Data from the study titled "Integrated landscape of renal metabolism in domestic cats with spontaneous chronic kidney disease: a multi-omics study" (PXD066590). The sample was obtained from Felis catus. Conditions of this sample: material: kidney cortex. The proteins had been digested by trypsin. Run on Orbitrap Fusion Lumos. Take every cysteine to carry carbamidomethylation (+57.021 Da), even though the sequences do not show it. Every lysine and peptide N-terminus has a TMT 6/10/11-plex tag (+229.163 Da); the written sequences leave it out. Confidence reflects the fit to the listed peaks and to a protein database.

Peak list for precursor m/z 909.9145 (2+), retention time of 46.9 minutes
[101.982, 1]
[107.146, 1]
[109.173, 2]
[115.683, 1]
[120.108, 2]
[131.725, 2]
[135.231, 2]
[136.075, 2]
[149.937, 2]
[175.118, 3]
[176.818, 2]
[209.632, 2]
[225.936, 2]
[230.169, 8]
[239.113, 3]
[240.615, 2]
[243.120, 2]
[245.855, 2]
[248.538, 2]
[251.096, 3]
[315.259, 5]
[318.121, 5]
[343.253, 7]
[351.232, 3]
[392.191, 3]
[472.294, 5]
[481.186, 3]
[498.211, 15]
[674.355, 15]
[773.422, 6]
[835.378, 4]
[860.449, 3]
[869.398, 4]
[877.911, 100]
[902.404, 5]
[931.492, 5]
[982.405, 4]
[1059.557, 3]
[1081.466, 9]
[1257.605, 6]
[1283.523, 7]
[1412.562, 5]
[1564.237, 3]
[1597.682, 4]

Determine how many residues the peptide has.
The peptide is 13 residues long.

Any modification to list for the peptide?
Yes. To report: oxidation on M9.

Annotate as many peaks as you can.
y1 +R at 175.118; y3 +YC at 498.211; b1 +L at 343.253; b2 +E at 472.294; b4 +SD at 674.355; b5 +V at 773.422; b6 +S at 860.449; b7 +A at 931.492; b8 +Q at 1059.557; y2-17 at 318.121; y3-17 at 481.186; y8-64 at 982.405; y9-64 at 1081.466; y11-64 at 1283.523; y12-64 at 1412.562; b10-64 at 1257.605; a1 at 315.259; parent-64^2 at 877.911; Imm-Y at 136.075; cleaved tag at 230.169

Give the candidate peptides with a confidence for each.
LESDVSAQM(+15.99)DYCR
Confidence: firm, 99%
Close rivals: none in contention

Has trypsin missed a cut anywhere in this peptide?
The peptide contains none.

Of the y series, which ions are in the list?
y1 and y3.

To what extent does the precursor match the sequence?
Calculated m/z: 909.9136; error: +1.0 ppm.